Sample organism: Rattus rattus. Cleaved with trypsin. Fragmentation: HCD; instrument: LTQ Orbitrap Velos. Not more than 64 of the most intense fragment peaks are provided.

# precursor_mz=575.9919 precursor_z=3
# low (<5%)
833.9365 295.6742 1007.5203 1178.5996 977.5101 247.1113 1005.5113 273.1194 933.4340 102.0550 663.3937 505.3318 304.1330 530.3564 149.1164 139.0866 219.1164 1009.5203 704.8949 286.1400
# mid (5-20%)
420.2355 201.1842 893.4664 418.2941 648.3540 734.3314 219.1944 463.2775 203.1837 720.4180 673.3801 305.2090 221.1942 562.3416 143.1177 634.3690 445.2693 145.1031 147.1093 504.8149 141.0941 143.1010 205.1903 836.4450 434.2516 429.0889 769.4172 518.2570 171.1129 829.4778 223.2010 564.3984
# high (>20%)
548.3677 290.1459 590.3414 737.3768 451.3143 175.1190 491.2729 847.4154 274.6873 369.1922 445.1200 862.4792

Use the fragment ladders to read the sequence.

At charge 3+, a precursor m/z of 575.9919 gives a neutral mass of 1724.954 Da.

y fragments, read from the C-terminus, starting with one water and one proton (19.018):
y1 451.3143: +432.2965 = K(+304.21)
y2 548.3677: +97.0534 = P
y3 663.3937: +115.0260 = D
y4 720.4180: +57.0243 = G
Gap from the last y ion to MH+: 1005.54 = an open gap

b series from the N-terminal end, starting value H+ (1.007):
b1 420.2355: +419.2282 = D with the terminal +304.21
b2 491.2729: +71.0374 = A
b3 590.3414: +99.0685 = V
b4 737.3768: +147.0354 = M(+15.99)
b5 836.4450: +99.0682 = V
b6 893.4664: +57.0214 = G
b ion 1178.5996: +285.1332 = a gap that may be E + R, or V + W (this step gives no order)
MH+ - H2O - last b ion: 529.35 = a gap that may be K(+304.21) + P (this step gives no order)

Between the cleavages of b 893.4664 and y 720.4180, by the precursor mass: 113.08 = L/I

Matched to [iTRAQ8plex]-DAVM[Oxidation]VGLGDPK[iTRAQ8plex], 1724.959 Da calc. Telling L from I takes more than these masses.

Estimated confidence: firm, 99%
Fragment matches: y2 = 548.3677, b3 = 590.3414, b4 = 737.3768, y1 = 451.3143, b2 = 491.2729, y2++ = 274.6873, b1 = 420.2355, b6 = 893.4664, a2 = 463.2775, y4 = 720.4180, b4-CH4SO = 673.3801, intact tag = 305.2090, a3 = 562.3416, internal AV-CO = 143.1177, b5 = 836.4450, internal AV = 171.1129, b6-CH4SO = 829.4778, b9 = 1178.5996, internal VM[Oxidation] = 247.1113, y3 = 663.3937, internal M[Oxidation]VG = 304.1330, y2-H2O = 530.3564, internal VM[Oxidation]-CO = 219.1164, internal LGD = 286.1400